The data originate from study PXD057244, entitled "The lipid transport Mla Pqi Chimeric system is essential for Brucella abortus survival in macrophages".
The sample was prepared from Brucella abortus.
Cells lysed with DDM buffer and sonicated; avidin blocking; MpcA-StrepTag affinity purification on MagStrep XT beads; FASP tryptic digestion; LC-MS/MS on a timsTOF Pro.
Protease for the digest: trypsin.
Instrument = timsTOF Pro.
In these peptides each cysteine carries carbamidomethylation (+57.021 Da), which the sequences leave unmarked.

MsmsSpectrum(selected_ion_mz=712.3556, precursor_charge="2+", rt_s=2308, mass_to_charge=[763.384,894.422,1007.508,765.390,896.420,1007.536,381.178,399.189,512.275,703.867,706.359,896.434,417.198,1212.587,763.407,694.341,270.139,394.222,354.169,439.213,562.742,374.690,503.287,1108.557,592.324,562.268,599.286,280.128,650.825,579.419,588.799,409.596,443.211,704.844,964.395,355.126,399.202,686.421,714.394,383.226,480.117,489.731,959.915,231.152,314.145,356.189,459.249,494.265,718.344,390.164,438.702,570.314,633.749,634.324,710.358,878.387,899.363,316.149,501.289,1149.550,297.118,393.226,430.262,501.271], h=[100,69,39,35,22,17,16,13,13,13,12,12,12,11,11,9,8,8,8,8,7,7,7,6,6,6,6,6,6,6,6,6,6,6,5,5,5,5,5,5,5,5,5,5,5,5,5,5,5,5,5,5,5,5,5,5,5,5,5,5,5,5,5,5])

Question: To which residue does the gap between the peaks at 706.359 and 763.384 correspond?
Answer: The separation is 57.025, consistent with glycine (G) at residue mass 57.021.

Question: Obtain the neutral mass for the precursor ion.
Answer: 1422.697 Da, which is the difference m/z − 1.00728 multiplied by 2.

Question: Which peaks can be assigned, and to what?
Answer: 393.226 -> y3 +AFR, 592.324 -> y5 +AQ, 706.359 -> y6 +N, 763.384 -> y7 +G, 894.422 -> y8 +M, 1007.508 -> y9 +L, 1108.557 -> y10 +T, 316.149 -> b3 +DVT, 417.198 -> b4 +T, 718.344 -> b7 +LMG, 399.189 -> b4-H2O, 512.275 -> b5-H2O, 314.145 -> internal NAQ

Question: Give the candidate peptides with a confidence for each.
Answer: DVTTLMGNAQAFR, probability 0.99

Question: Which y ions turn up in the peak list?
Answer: y3, y5, y6, y7, y8, y9 and y10.

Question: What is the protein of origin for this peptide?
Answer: Adenine phosphoribosyltransferase (apt, Q57BX7), residues 28 to 40.

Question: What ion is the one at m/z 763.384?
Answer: m/z 763.384 is labelled y7, which refers to the last 7 residues (GNAQAFR), charge 1+.